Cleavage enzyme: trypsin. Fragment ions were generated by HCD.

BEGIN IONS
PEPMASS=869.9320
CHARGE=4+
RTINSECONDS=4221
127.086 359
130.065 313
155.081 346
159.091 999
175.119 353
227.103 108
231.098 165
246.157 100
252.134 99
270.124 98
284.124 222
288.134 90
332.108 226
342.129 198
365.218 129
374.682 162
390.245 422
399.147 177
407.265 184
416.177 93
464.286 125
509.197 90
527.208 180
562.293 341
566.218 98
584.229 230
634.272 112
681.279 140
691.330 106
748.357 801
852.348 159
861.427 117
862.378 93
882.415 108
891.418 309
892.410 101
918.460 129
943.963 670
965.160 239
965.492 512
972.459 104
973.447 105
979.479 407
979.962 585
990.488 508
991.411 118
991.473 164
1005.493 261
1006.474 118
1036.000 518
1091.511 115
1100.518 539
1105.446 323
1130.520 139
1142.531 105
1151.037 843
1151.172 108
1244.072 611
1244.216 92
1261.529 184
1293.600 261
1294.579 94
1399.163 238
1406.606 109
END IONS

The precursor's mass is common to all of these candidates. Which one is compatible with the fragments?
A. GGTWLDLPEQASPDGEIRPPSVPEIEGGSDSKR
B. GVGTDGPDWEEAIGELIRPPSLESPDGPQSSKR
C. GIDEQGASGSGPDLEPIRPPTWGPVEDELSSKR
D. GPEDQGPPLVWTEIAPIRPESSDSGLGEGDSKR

Final answer: D, GPEDQGPPLVWTEIAPIRPESSDSGLGEGDSKR.

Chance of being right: 99%
Peak labels:
y1: 175.119
y3: 390.245
y5: 562.293
y6: 691.330
y7: 748.357
y7^2+: 374.682
y9: 918.460
y10: 1005.493
y13: 1294.579
y18^2+: 943.963
y19^2+: 979.479
y27^3+: 965.160
b2: 155.081
b3: 284.124
b4: 399.147
b5: 527.208
b6: 584.229
b7: 681.279
b9: 891.418
b10: 990.488
y14-NH3: 1406.606
b5-H2O: 509.197
b6-H2O: 566.218
a2: 127.086
int PE: 227.103
int TE: 231.098
int GPP: 252.134
int WT-H2O: 270.124
int WT: 288.134
int PED: 342.129
int GPPL: 365.218
int PPLV: 407.265
immonium W: 159.091
y27^3+ M+1: 965.492